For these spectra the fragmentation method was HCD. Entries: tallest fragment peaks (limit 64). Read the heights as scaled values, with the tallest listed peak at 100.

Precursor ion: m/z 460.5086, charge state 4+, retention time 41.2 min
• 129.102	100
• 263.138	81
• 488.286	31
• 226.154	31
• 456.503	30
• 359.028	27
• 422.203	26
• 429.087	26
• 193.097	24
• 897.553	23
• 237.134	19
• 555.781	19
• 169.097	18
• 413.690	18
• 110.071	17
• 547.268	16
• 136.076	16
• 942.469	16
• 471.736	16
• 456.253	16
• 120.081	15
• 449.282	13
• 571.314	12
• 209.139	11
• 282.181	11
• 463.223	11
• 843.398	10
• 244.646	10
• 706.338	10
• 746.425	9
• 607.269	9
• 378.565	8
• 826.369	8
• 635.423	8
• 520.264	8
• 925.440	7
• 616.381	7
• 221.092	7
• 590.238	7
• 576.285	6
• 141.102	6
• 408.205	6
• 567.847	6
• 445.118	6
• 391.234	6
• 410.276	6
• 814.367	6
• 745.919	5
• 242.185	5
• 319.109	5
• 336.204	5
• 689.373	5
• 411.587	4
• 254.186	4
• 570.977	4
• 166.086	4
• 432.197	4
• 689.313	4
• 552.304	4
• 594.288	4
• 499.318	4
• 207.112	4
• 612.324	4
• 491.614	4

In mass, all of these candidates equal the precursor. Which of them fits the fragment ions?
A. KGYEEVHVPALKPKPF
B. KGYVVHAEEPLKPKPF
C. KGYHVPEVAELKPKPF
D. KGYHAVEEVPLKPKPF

Pick A, KGYEEVHVPALKPKPF. Match counts for b and y ions: 21 for A, 10 for B, 10 for C and 10 for D.

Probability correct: 99%
Peak identities: imm(H) at 110.071, imm(F) at 120.081, imm(Y) at 136.076, y1+ at 166.086, b2-NH3+ at 169.097, int(GY-CO) at 193.097, int(VH-CO) at 209.139, int(GY) at 221.092, int(KP) at 226.154, int(VH) at 237.134, int(LK) at 242.185, y4++ at 244.646, y2+ at 263.138, int(PAL) at 282.181, int(VHV) at 336.204, y10+++ at 378.565, y3+ at 391.234, int(PALK) at 410.276, y11+++ at 411.587, b7-NH3++ at 413.690, b7++ at 422.203, y8++ at 449.282, p-NH3++++ at 456.253, p-NH3++++ iso1 at 456.503, b8-NH3++ at 463.223, b8++ at 471.736, y4+ at 488.286, b9++ at 520.264, b10-NH3++ at 547.268, b10++ at 555.781, y15+++ at 570.977, b5+ at 607.269, b11++ at 612.324, y5+ at 616.381, int(PALKPK) at 635.423, b6-NH3+ at 689.313, b6+ at 706.338, y13++ at 745.919, y13++ iso1 at 746.425, b7-NH3+ at 826.369, b7+ at 843.398, y8+ at 897.553, b8-NH3+ at 925.440, b8+ at 942.469